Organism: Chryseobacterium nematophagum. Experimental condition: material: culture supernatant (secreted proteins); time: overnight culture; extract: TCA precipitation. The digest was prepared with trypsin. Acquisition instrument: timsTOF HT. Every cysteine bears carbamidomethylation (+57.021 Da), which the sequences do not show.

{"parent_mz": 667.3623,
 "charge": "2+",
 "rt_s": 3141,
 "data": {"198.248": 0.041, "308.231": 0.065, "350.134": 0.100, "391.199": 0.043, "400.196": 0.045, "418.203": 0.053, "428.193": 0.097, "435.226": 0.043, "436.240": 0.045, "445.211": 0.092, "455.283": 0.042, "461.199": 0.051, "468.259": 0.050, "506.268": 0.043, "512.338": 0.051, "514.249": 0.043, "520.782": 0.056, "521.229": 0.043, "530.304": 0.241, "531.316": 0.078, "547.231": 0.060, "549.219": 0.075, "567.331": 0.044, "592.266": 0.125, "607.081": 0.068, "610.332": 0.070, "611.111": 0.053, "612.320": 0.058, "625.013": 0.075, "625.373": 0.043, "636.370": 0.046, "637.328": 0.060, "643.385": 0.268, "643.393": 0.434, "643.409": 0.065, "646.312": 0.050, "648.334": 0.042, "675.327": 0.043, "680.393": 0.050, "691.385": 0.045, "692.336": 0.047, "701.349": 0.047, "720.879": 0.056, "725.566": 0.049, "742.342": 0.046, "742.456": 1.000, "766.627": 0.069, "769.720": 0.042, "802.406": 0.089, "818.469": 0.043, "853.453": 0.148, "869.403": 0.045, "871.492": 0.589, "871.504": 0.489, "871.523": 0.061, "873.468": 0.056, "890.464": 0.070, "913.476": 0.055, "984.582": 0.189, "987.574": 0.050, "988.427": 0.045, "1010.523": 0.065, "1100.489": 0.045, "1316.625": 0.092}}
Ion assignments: 530.304 (y4) | 643.385 (y5 +L) | 742.456 (y6 +V) | 871.504 (y7 +E) | 984.582 (y8 +L) | 350.134 (b3 +ADY) | 592.266 (b5 +LE) | 400.196 (y3-NH3) | 445.211 (b4-H2O) | 455.283 (LEVL internal)
Possible identities: {"ADYLEVLLNQR": "99%"}
Modified residues: none
Formula: C59H96N16O19
Precursor mass error: +4.7 ppm
Matched intensity: 39%
Bonds covered: 5 of 10
Observed mass: 1332.710 Da
Order not shown by the fragments: A1-Y3, L8-R11